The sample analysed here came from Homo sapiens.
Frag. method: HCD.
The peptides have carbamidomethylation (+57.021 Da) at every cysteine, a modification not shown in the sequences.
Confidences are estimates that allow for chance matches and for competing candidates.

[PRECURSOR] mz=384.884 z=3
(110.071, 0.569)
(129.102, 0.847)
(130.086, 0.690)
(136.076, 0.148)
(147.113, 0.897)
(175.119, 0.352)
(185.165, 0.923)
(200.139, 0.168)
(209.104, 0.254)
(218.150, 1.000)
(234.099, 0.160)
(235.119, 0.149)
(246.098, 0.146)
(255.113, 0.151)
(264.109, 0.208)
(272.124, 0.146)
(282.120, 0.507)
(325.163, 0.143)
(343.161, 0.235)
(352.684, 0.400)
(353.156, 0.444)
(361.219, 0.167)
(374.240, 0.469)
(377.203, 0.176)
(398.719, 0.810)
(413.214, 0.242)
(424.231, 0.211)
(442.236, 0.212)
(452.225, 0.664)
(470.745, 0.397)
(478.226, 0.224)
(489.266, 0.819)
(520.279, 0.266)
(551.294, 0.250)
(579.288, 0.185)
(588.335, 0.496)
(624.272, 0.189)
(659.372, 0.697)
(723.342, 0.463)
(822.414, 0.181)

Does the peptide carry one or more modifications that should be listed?
Yes; deamidation on N8.

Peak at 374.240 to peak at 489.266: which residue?
Difference 115.026, in line with asparagine (N) with deamidation (residue mass 115.027).

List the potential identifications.
* IVGSHAVN[Deamidated]GVAK 0.99

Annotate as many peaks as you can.
  110.071 immonium H
  129.102 y1-H2O
  130.086 y1-NH3
  147.113 y1
  185.165 a2
  200.139 y2-H2O
  209.104 int HA
  218.150 y2
  264.109 int GSH-H2O
  272.124 int VN[Deamidated]G
  282.120 int GSH
  343.161 int AVN[Deamidated]G
  353.156 int GSHA
  374.240 y4
  398.719 y8^2
  442.236 y9^2
  470.745 y10^2
  489.266 y5
  520.279 y11^2
  588.335 y6
  659.372 y7